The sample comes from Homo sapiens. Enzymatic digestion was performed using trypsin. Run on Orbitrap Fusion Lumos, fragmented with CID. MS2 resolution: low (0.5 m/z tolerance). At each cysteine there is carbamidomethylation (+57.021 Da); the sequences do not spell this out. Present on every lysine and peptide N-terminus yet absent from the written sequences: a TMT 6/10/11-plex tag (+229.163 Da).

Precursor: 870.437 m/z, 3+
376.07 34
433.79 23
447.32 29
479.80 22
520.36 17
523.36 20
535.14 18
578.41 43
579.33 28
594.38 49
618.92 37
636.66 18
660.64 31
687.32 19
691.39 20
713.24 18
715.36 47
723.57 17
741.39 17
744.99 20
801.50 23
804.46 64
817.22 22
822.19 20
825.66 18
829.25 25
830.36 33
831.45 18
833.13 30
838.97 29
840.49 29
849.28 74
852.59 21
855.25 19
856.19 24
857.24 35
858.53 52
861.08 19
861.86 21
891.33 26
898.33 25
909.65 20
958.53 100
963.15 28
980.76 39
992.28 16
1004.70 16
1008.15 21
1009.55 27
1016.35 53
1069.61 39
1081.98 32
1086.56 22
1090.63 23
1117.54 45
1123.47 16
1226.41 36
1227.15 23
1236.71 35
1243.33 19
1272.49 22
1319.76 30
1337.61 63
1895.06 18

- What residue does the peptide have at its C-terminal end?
  K, that is, lysine.

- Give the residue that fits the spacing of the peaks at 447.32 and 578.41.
  The separation is 131.09, consistent with methionine (M) at residue mass 131.04.

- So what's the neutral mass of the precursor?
  Multiplying (m/z − 1.00728) by 3 gives a neutral mass of 2608.289 Da.

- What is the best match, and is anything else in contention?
  TVNFTGCNLTWQGADHMAK
Conf.: confident
Lower-ranked matches: nothing close

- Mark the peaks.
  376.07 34 [y1+]
433.79 23 [?]
447.32 29 [y2+]
479.80 22 [y7++]
520.36 17 [?]
523.36 20 [?]
535.14 18 [?]
578.41 43 [y3+]
579.33 28 [?]
594.38 49 [?]
618.92 37 [b9++]
636.66 18 [y9++]
660.64 31 [?]
687.32 19 [y10++]
691.39 20 [b4+]
713.24 18 [?]
715.36 47 [y4+]
723.57 17 [?]
741.39 17 [?]
744.99 20 [?]
801.50 23 [?]
804.46 64 [?]
817.22 22 [?]
822.19 20 [?]
825.66 18 [?]
829.25 25 [?]
830.36 33 [y5+]
831.45 18 [?]
833.13 30 [?]
838.97 29 [?]
840.49 29 [?]
849.28 74 [b6+]
852.59 21 [?]
855.25 19 [b13++]
856.19 24 [?]
857.24 35 [?]
858.53 52 [?]
861.08 19 [?]
861.86 21 [?]
891.33 26 [?]
898.33 25 [?]
909.65 20 [y14++]
958.53 100 [y7+]
963.15 28 [?]
980.76 39 [?]
992.28 16 [b7-NH3+]
1004.70 16 [?]
1008.15 21 [?]
1009.55 27 [b7+]
1016.35 53 [b16++]
1069.61 39 [?]
1081.98 32 [b17++]
1086.56 22 [y8+]
1090.63 23 [y17++]
1117.54 45 [b18++]
1123.47 16 [b8+]
1226.41 36 [?]
1227.15 23 [?]
1236.71 35 [b9+]
1243.33 19 [?]
1272.49 22 [y9+]
1319.76 30 [?]
1337.61 63 [b10+]
1895.06 18 [b15+]

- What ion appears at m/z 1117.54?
  The annotation at m/z 1117.54 is b18++, which stands for the first 18 residues (TVNFTGCNLTWQGADHMA), charge 2+.

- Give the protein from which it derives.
  Centrosomal protein of 78 kDa (CEP78, Q5JTW2), residues 180 to 198.

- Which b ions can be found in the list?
  b4, b6, b7, b8, b9, b10, b13, b15, b16, b17 and b18.

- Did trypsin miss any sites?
  Count: 0.